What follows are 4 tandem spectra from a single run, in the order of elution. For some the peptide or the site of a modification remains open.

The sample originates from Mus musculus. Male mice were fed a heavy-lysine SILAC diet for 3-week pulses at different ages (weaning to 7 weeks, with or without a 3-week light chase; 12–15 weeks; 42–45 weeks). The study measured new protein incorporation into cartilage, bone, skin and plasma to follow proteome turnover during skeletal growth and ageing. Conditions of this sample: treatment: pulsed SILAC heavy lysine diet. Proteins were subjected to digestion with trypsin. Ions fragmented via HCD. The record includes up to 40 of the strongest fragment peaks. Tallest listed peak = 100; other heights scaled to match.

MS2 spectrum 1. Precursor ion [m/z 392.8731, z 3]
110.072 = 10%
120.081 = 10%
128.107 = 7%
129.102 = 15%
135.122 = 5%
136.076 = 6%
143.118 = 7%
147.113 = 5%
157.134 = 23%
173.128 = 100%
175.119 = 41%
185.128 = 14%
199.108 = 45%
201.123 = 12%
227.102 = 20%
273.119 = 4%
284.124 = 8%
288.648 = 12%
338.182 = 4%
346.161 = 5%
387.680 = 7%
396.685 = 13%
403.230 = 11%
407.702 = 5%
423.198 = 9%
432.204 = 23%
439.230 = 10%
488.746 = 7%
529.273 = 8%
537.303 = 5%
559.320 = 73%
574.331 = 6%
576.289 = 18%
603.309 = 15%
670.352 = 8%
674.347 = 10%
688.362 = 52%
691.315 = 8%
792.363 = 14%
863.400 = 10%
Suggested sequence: KKGAMDELER
Match confidence: 55%
Fragment assignments: y1 (175.119), y7 2+ (432.204), b2 2+ (129.102), y6 (792.363), y6 2+ (396.685), y7 (863.400), y7-H2O 2+ (423.198), y6-H2O 2+ (387.680)

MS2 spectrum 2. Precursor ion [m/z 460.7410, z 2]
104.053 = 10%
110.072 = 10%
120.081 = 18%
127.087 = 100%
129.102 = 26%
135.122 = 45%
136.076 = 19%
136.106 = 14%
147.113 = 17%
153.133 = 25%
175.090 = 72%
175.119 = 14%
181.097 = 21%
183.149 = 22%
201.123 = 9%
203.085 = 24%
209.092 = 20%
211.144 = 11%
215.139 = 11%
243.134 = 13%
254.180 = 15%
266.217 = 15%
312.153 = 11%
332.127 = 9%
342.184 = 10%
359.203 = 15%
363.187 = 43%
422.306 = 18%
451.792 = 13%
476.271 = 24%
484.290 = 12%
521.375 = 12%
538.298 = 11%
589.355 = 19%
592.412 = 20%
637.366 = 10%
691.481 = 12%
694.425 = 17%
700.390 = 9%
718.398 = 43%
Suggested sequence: AMEIISEK
Match confidence: 99%
Fragment assignments: a2 (175.090), y6 (718.398), y3 (363.187), y1-H2O (129.102), y4 (476.271), b2 (203.085), y5 (589.355), y1 (147.113), imm M (104.053), b3 (332.127), y6-H2O (700.390)

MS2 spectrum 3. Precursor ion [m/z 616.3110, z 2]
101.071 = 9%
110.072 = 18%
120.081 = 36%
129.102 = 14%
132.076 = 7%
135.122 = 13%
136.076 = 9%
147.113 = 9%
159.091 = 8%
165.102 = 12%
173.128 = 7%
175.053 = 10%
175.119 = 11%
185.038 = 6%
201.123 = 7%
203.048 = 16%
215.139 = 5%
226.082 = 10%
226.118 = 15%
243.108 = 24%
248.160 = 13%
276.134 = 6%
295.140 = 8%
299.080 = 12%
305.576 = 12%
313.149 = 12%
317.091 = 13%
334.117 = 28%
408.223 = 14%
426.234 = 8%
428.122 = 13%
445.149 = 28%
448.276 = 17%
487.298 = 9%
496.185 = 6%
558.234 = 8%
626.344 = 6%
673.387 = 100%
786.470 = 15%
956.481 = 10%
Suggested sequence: no peptide assigned

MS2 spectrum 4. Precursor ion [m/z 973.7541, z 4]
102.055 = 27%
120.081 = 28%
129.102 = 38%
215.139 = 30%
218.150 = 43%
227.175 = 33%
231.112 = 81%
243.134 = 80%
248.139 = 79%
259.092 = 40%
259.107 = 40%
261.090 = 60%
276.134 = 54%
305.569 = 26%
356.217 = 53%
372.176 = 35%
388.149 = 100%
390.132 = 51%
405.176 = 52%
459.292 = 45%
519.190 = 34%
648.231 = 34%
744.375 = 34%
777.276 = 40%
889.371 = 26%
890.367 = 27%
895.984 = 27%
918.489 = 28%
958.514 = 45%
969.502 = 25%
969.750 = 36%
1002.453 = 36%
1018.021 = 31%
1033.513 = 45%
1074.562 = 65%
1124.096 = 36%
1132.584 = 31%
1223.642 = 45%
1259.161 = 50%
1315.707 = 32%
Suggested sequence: QFEMEELILELAAQVLEDKGVGFGLVDSEKDAAVAK
Match confidence: 90%
Fragment assignments: b3-NH3 (388.149), EL internal (243.134), a2 (248.139), y21 2+ (1074.562), EM internal (261.090), b2 (276.134), ELI internal (356.217), b3 (405.176), EME internal (390.132), y25 2+ (1259.161), y5 (459.292), y24 2+ (1223.642), y10 (1033.513), y2 (218.150), b6-NH3 (777.276), b2-NH3 (259.107), EE internal (259.092), y1-H2O (129.102), b8-H2O (1002.453), parent-NH3 4+ M+1 (969.750), y22 2+ (1124.096), EEL internal (372.176), b5-NH3 (648.231), b4-NH3 (519.190), LI internal (227.175), y26 2+ (1315.707), y20 2+ (1018.021), y11 (1132.584), EL-CO internal (215.139), imm F (120.081), y9 (918.489), imm E (102.055), b7-NH3 (890.367), y18 2+ (895.984), b7-H2O (889.371), parent-NH3 4+ (969.502)